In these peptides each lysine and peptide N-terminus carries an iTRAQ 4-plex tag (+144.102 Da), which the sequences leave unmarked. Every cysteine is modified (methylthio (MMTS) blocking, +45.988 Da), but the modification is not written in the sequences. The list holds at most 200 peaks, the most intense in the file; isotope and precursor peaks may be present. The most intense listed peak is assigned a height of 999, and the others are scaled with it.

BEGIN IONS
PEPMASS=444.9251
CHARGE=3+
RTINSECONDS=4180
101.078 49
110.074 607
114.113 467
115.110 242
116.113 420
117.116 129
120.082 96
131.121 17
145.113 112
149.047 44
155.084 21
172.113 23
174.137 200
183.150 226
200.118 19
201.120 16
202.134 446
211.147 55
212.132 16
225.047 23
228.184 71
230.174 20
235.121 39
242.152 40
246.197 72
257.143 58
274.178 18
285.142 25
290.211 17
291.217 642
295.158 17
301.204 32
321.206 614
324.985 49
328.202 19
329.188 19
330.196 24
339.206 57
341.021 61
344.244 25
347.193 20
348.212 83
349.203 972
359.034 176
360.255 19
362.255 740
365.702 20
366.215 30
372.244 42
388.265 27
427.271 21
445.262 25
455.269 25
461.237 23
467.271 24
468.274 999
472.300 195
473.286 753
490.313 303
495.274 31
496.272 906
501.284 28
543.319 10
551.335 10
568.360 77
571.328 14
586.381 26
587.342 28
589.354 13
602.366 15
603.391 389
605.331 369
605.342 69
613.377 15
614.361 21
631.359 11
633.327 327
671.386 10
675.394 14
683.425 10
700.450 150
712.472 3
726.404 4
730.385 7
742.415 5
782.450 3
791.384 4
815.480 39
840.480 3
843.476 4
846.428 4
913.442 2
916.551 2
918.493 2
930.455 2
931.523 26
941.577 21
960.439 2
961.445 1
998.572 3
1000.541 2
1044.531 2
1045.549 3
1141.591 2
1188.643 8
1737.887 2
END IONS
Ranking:
1. GFFHPLQAK | very high
Formula: C59[13C]6H97N15[15N]2O13
Mass error: -4.4 ppm
Share of listed intensity explained: 85%
Bond coverage: 8 of 8
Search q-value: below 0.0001
Species: Acidithiobacillus ferrooxidans
Observed mass: 1331.753 Da
Annotation: imm(H) = 110.074; tag reporter = 114.113; tag reporter = 115.110; tag reporter = 116.113; tag reporter = 117.116; imm(F) = 120.082; a1 = 174.137; int(PL-28) = 183.150; b1 = 202.134; int(PL) = 211.147; int(HP) = 235.121; int(LQ) = 242.152; y1 = 291.217; a2 = 321.206; int(PLQ) = 339.206; y2-18 = 344.244; b2 = 349.203; y2 = 362.255; b5^2+ = 365.702; a3 = 468.274; y3-18 = 472.300; y3-17 = 473.286; y3 = 490.313; int(FHPL) = 495.274; b3 = 496.272; y4-17 = 586.381; y4 = 603.391; a4 = 605.331; b4 = 633.327; y5-17 = 683.425; y5 = 700.450; b5 = 730.385; b6 = 843.476

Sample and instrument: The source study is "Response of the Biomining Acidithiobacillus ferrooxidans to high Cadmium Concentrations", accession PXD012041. The material is from Acidithiobacillus ferrooxidans ATCC 53993. Experimental condition: strain: ATCC 53993; material: cells; itraq mix: control (114), adapted to 100 mM CdSO4 (115), 60 min shock in 75 mM CdSO4 (116). Proteolysis was carried out with trypsin. Measurements were performed with TripleTOF 5600 as the instrument.